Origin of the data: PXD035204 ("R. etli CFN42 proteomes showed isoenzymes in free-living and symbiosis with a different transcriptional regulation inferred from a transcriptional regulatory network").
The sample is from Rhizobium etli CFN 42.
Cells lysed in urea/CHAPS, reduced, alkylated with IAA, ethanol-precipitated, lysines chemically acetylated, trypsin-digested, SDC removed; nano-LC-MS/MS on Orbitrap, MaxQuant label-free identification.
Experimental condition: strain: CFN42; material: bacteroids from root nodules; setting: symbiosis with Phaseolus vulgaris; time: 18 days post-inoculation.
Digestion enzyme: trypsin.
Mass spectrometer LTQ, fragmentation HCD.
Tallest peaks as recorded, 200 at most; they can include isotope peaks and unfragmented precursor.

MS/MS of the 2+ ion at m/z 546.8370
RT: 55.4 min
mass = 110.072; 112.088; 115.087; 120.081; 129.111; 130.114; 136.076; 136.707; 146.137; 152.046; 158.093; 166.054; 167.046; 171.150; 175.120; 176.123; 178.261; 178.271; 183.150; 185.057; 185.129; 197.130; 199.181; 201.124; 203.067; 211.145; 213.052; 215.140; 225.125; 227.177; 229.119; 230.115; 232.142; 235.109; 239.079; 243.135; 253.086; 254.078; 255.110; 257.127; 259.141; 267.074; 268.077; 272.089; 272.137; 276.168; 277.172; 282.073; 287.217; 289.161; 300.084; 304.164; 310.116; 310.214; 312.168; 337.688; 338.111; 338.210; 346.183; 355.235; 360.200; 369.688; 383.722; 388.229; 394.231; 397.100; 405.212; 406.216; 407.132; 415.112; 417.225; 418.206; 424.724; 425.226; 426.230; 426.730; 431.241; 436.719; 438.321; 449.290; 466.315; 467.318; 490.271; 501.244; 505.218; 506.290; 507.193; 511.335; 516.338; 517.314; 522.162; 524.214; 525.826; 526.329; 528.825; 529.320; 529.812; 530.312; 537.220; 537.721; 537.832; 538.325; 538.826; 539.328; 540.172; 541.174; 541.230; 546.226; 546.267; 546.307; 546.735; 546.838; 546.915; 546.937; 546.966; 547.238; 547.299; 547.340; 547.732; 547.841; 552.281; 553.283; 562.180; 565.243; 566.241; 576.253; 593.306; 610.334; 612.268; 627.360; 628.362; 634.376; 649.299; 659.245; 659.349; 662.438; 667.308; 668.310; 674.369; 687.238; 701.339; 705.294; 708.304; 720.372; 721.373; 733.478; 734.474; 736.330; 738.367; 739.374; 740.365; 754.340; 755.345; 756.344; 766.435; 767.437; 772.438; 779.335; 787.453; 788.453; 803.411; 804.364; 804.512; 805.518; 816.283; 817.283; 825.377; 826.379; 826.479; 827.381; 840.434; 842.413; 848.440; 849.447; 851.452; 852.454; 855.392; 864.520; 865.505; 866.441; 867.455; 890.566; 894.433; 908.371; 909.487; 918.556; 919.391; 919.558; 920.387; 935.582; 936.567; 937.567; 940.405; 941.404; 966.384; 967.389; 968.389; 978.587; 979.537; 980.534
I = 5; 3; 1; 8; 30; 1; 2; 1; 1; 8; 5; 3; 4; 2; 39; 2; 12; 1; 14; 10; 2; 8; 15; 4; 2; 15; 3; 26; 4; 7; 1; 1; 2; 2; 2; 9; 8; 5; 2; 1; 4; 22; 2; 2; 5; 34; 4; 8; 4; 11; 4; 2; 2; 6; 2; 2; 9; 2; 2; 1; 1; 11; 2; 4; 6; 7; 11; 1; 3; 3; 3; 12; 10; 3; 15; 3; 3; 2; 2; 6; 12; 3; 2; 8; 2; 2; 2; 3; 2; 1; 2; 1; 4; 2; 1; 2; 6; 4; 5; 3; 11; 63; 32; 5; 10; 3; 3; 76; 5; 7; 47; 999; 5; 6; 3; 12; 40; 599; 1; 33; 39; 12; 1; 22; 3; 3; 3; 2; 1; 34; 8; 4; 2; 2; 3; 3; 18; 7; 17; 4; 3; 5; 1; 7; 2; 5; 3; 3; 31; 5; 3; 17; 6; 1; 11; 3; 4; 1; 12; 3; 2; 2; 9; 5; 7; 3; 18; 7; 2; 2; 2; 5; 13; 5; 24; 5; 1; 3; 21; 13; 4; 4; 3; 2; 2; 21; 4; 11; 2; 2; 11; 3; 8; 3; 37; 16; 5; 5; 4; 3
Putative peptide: PLVRPVAANR, confident, 99%
Modifications: none | Error: +2.8 ppm | Explained intensity: 44% | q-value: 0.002 | Protein: Outer membrane protein, OmpA family (RHE_CH02417, Q2K7J1) | Position in protein: 729-738 | Order taken from the database: P1-L2, P5-V6
Identified fragments: 175.120 y1, 289.161 y2, 360.200 y3, 431.241 y4, 627.360 y6, 211.145 b2, 310.214 b3, 466.315 b4, 662.438 b6, 733.478 b7, 804.512 b8, 918.556 b9, 158.093 y1-NH3, 272.137 y2-NH3, 610.334 y6-NH3, 766.435 y7-NH3, 383.722 y7-NH3++, 865.505 y8-NH3, 978.587 y9-NH3, 449.290 b4-NH3, 183.150 a2, 438.321 a4, 890.566 a9, 537.832 p-H2O++, 538.325 p-NH3++, 546.838 p++, 257.127 internal-AAN, 112.088 Imm-R-NH3, 176.123 y1 13C, 467.318 b4 13C, 538.826 p-NH3++ 13C, 539.328 p-NH3++ 13C2, 628.362 y6 13C, 767.437 y7-NH3 13C, 805.518 b8 13C, 919.558 b9 13C